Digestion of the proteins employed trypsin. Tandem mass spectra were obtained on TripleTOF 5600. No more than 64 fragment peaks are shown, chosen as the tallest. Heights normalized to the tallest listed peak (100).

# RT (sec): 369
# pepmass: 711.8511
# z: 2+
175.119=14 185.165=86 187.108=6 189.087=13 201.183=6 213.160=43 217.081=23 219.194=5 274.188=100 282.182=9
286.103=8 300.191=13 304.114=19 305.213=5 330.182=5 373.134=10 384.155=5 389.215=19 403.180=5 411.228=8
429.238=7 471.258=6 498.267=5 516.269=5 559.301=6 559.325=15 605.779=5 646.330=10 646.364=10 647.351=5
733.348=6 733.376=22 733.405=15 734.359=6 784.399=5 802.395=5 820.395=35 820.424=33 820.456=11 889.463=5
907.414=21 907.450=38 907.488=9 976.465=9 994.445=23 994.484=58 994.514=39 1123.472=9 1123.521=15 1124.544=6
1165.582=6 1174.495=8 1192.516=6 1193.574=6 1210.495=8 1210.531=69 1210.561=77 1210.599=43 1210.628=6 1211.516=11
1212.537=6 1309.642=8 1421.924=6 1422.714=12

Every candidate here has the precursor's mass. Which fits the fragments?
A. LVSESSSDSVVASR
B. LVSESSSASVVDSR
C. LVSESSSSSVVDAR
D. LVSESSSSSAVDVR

Best fit: D

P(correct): 0.99
Annotated peaks: 175.119 is y1, 185.165 is a2, 187.108 is internal VS, 189.087 is internal SE-CO, 213.160 is b2, 217.081 is internal SE, 274.188 is y2, 282.182 is b3-H2O, 286.103 is internal SES-H2O, 300.191 is b3, 304.114 is internal SES, 389.215 is y3, 411.228 is b4-H2O, 429.238 is b4, 471.258 is y4-NH3, 516.269 is b5, 559.325 is y5, 605.779 is y12++, 646.364 is y6, 733.376 is y7, 802.395 is y8-H2O, 820.424 is y8, 907.450 is y9, 976.465 is y10-H2O, 994.484 is y10, 1123.521 is y11, 1210.561 is y12, 1309.642 is y13, 1422.714 is precursor